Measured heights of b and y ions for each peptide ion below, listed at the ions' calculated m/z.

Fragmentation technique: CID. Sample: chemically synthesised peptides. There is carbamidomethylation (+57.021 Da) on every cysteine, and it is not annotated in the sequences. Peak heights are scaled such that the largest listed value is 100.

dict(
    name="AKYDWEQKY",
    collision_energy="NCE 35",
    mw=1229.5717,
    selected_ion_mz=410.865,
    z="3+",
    mass_to_charge=np.array([155.592, 182.081, 200.139, 219.621, 239.618, 284.142, 310.176, 332.658, 363.203, 377.182, 397.179, 434.695, 438.235, 461.209, 478.230, 516.227, 525.256, 567.277, 580.275, 664.309, 753.357, 793.352, 921.410]),
    y=np.array([3, 37, 17, 5, 4, 10, 16, 66, 3, 15, 100, 2, 81, 5, 18, 27, 16, 42, 7, 23, 2, 4, 3]),
    ion=["y2++", "y1", "b2", "y3++", "b4++", "y4++", "y2", "b5++", "b3", "y5++", "b6++", "y6++", "y3", "b7++", "b4", "y7++", "b8++", "y4", "y8++", "b5", "y5", "b6", "b7"]
)

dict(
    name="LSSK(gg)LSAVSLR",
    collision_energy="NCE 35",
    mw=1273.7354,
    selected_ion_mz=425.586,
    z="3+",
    mass_to_charge=np.array([175.119, 188.121, 201.123, 237.655, 265.650, 273.174, 288.203, 316.690, 322.192, 365.708, 373.232, 375.235, 401.227, 450.761, 474.303, 494.277, 530.293, 537.817, 545.341, 550.819, 581.333, 632.373, 643.377, 730.409, 745.457, 801.446]),
    y=np.array([3, 1, 13, 20, 1, 10, 13, 28, 17, 27, 7, 100, 36, 24, 85, 12, 10, 37, 36, 1, 20, 20, 25, 10, 2, 14]),
    ion=["y1", "y3++", "b2", "y4++", "b4++", "y5++", "y2", "y6++", "b5++", "b6++", "y7++", "y3", "b7++", "b8++", "y4", "b9++", "b4", "y9++", "y5", "b10++", "y10++", "y6", "b5", "b6", "y7", "b7"]
)

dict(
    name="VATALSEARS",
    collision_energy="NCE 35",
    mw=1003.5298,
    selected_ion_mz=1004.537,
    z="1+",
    mass_to_charge=np.array([333.188, 343.198, 456.282, 462.231, 549.263, 662.347, 672.356, 733.384, 743.393, 834.432, 899.495, 905.469]),
    y=np.array([25, 3, 6, 6, 5, 7, 5, 10, 10, 7, 100, 4]),
    ion=["y3", "b4", "b5", "y4", "y5", "y6", "b7", "y7", "b8", "y8", "b9", "y9"]
)

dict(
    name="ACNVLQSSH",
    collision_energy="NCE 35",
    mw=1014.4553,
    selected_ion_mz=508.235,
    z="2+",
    mass_to_charge=np.array([156.077, 232.075, 243.109, 330.141, 346.118, 445.186, 458.199, 472.716, 558.270, 571.283, 670.352, 686.329, 773.361, 784.395, 860.393]),
    y=np.array([4, 31, 4, 33, 13, 55, 31, 15, 24, 100, 24, 19, 4, 88, 2]),
    ion=["y1", "b2", "y2", "y3", "b3", "b4", "y4", "y8++", "b5", "y5", "y6", "b6", "b7", "y7", "b8"]
)

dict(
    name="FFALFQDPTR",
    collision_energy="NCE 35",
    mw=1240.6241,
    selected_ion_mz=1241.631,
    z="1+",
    mass_to_charge=np.array([366.181, 373.219, 479.265, 488.246, 616.305, 626.334, 754.392, 763.373, 869.419, 876.457, 947.495, 1067.520, 1094.563]),
    y=np.array([4, 100, 6, 3, 4, 6, 5, 5, 19, 12, 16, 3, 4]),
    ion=["b3", "y3", "b4", "y4", "y5", "b5", "b6", "y6", "b7", "y7", "y8", "b9", "y9"]
)

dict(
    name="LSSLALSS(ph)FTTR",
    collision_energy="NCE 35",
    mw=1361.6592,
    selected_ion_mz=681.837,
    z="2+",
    mass_to_charge=np.array([201.123, 276.167, 288.155, 377.214, 389.660, 401.239, 446.202, 472.277, 481.721, 524.283, 538.263, 581.779, 585.361, 625.295, 672.393, 778.313, 839.391, 891.397, 962.434, 986.459, 1075.518, 1087.507, 1162.550, 1188.555, 1249.582]),
    y=np.array([4, 13, 7, 34, 1, 9, 4, 40, 9, 34, 17, 38, 38, 26, 69, 100, 1, 65, 60, 5, 10, 3, 9, 2, 2]),
    ion=["b2", "y2", "b3", "y3", "y6++", "b4", "y7++", "b5", "y8++", "y4", "y9++", "y10++", "b6", "y11++", "b7", "y6", "b8", "y7", "y8", "b9", "y9", "b10", "y10", "b11", "y11"]
)

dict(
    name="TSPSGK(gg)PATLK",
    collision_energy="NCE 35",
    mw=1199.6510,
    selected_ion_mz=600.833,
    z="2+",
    mass_to_charge=np.array([506.793, 527.780, 529.334, 550.309, 672.331, 828.494, 915.526, 1012.579]),
    y=np.array([100, 2, 9, 4, 4, 3, 2, 3]),
    ion=["y9++", "b10++", "y5", "y10++", "b6", "y7", "y8", "y9"]
)